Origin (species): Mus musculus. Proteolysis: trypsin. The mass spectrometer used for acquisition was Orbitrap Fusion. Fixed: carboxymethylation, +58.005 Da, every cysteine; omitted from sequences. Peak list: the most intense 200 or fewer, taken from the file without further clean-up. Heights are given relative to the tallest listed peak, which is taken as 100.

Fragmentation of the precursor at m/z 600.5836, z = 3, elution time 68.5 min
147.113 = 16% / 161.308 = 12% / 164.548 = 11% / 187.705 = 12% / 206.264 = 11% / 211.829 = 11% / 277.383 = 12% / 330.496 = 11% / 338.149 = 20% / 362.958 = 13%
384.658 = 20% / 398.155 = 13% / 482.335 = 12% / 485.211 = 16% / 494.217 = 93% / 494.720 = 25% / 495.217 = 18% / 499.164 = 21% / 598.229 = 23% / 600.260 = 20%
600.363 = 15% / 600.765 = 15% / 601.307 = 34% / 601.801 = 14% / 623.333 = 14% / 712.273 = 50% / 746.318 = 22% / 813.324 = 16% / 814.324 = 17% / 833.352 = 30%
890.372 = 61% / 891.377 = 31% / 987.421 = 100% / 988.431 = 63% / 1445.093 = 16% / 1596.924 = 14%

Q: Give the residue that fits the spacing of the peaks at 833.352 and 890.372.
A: The gap comes to 57.020. The residue that fits is glycine (G), residue mass 57.021.

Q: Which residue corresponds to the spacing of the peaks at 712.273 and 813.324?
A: The spacing of 101.051 matches threonine (T), whose residue mass is 101.048.

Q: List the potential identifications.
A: AEHCVNTPGSFQCYK
Confidence in the match: firm, 99%

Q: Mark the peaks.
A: 147.113 = y1 | 746.318 = y5 | 833.352 = y6 | 890.372 = y7 | 987.421 = y8 | 494.217 = y8 2+ | 338.149 = b3 | 499.164 = b4 | 598.229 = b5 | 712.273 = b6 | 813.324 = b7 | 485.211 = y8-H2O 2+ | 398.155 = b7-H2O 2+ | 494.720 = y8 2+ isotope | 495.217 = y8 2+ 2nd isotope | 891.377 = y7 isotope | 988.431 = y8 isotope